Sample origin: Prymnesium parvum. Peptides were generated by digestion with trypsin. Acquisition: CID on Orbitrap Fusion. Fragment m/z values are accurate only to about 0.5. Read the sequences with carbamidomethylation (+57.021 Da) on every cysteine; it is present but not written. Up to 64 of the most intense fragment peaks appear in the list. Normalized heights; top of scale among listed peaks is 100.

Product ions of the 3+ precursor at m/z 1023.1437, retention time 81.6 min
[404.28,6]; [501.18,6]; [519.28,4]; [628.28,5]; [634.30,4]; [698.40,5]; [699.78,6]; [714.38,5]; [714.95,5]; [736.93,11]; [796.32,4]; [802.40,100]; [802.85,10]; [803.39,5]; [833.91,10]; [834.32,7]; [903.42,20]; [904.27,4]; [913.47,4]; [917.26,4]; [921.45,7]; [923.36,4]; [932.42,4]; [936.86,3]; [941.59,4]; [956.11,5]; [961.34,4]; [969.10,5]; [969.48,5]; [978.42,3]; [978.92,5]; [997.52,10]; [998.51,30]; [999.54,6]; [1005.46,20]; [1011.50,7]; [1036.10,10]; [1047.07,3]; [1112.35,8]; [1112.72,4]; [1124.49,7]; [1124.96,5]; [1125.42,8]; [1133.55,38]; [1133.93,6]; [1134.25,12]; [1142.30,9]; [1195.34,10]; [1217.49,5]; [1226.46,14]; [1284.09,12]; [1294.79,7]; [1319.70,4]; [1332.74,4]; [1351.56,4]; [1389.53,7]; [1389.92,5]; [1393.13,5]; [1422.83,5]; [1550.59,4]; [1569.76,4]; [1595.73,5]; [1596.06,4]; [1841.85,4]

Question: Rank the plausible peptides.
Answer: APNFAPEHMSIVQQQYNNPVPADDQTR [0.99]

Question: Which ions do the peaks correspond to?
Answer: 404.28 -> y3+ | 519.28 -> y4+ | 634.30 -> y5+ | 802.40 -> y7+ | 921.45 -> b16++ | 936.86 -> y16++ | 969.48 -> b17-H2O++ | 998.51 -> y9+ | 999.54 -> y9+ 13C | 1112.35 -> y10+ | 1133.55 -> b20++ | 1195.34 -> b11+ | 1217.49 -> b22++ | 1226.46 -> y11+ | 1284.09 -> y22++ | 1319.70 -> y23++ | 1332.74 -> b24++ | 1389.53 -> y12+ | 1393.13 -> y24++ | 1422.83 -> b13+ | 1550.59 -> b14+ | 1841.85 -> b16+